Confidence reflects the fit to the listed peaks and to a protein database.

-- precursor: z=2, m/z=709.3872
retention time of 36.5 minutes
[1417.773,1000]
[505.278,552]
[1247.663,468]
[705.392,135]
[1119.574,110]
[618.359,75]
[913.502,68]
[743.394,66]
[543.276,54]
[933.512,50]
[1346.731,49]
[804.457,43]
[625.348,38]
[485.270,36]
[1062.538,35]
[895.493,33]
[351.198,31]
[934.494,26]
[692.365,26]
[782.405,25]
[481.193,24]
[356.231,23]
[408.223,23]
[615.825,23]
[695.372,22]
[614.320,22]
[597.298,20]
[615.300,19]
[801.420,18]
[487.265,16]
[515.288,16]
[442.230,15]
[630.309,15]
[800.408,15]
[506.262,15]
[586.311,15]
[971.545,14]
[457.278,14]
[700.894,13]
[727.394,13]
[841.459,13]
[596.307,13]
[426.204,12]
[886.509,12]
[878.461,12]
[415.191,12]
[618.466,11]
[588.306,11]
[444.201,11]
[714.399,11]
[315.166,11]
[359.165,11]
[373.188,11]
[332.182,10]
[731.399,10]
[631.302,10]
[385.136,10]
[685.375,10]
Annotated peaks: y(3) 351.198 | y(4) 408.223 | y(5) 505.278 | y(6) 618.359 | y(7) 705.392 | y(8) 804.457 | y(9) 933.512 | y(10) 1062.538 | y(11) 1119.574 | y(12) 1247.663 | y(13) 1346.731 | b(4) 356.231 | b(5) 485.270 | b(6) 614.320 | b(8) 800.408 | b(9) 913.502 | y(12)-17^2+ 615.825 | b(6)-18 596.307 | b(6)-17 597.298 | b(7)-18 695.372 | b(8)-18 782.405 | b(9)-18 895.493 | a(5) 457.278 | precursor 1417.773 | int. KGE 315.166
Best match: AVKGEEVSIPGFGK (0.99)
Modifications: none | Monoisotopic mass: 1416.7613 Da | Intensity explained: 83% | Bond coverage: 11 of 13 | From protein: DNA-binding protein HU (CCNA_02416, A0A0H3CAE3) | Position in protein: 37-50 | Specificity: one end was not made by the enzyme | Residues whose order the peaks leave open: F12-K14

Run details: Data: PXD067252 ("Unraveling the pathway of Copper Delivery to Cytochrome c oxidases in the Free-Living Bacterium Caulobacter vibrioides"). The sample originates from Caulobacter vibrioides NA1000. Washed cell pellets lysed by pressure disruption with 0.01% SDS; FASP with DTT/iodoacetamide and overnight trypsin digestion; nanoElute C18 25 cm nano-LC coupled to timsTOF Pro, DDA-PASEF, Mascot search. The sample: strain: NA1000; material: whole cells. Digest: trypsin. The spectra were recorded on timsTOF Pro.